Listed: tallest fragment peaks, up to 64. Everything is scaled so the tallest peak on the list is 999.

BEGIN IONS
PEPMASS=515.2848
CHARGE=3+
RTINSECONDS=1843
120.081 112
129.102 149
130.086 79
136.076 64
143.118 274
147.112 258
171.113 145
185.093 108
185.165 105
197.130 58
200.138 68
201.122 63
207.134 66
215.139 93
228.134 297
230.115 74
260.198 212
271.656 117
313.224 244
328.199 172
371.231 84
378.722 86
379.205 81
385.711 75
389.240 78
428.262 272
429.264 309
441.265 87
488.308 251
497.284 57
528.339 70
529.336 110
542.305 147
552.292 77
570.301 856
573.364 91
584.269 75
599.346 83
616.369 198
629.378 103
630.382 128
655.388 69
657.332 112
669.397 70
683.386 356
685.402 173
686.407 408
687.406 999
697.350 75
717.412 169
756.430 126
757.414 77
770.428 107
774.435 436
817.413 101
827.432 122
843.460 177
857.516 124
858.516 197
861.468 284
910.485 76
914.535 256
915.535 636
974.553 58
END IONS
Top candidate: GNRIELSGTQVEIK, 0.99
PTMs: none | Formula: C65H114N20O23 | Monoisotopic mass: 1542.8366 Da | Mass error: -2.6 ppm | Matched intensity: 42%
Fragment ions: [(147.112, "y1"), (260.198, "y2"), (389.240, "y3"), (488.308, "y4"), (616.369, "y5"), (717.412, "y6"), (774.435, "y7"), (861.468, "y8"), (974.553, "y9"), (552.292, "y10²⁺"), (570.301, "b5"), (683.386, "b6"), (770.428, "b7"), (385.711, "b7²⁺"), (827.432, "b8"), (129.102, "y1-H2O"), (130.086, "y1-NH3"), (371.231, "y3-H2O"), (599.346, "y5-NH3"), (756.430, "y7-H2O"), (757.414, "y7-NH3"), (378.722, "y7-H2O²⁺"), (379.205, "y7-NH3²⁺"), (843.460, "y8-H2O"), (910.485, "b9-H2O"), (542.305, "a5"), (655.388, "a6")]

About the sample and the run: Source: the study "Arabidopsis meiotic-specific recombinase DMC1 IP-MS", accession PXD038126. Taxon: Arabidopsis thaliana. The study searched for regulators of the meiotic recombinase DMC1 stability in Arabidopsis by anti-FLAG immunoprecipitation-mass spectrometry of DMC1-FLAG transgenic plants, with empty-vector (FLAG) plants used to remove background interactors. Candidate interactors were analysed for GO enrichment and DMC1 ubiquitination sites were mapped. Sample conditions: treatment: anti-FLAG immunoprecipitation. The peptides result from digestion with trypsin. The peptide ions were fragmented by HCD; the mass spectrometer was Orbitrap Fusion Lumos.